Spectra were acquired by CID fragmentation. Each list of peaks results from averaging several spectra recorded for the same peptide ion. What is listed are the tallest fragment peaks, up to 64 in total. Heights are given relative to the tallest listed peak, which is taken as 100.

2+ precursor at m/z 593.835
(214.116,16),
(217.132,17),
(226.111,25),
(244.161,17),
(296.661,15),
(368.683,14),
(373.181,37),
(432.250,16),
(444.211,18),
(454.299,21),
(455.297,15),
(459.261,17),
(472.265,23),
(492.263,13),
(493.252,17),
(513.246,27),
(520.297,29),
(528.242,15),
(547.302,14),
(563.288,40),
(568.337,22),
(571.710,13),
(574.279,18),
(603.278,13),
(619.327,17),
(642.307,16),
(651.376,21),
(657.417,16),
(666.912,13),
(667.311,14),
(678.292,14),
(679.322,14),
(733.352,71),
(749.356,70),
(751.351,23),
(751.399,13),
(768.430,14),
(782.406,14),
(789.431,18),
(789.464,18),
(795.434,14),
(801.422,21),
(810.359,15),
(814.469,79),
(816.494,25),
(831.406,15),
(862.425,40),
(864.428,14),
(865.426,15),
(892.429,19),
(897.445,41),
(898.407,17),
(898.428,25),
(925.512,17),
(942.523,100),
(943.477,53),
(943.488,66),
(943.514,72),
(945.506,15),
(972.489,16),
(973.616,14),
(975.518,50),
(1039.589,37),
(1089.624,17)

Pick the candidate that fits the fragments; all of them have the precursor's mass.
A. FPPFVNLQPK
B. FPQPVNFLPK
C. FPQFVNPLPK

C = FPQFVNPLPK.

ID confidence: very strong, 99%
Fragment ions:
244.161	y2
454.299	y4
568.337	y5
814.469	y7
942.523	y8
1039.589	y9
520.297	y9(2+)
373.181	b3
619.327	b5
733.352	b6
943.514	b8
217.132	a2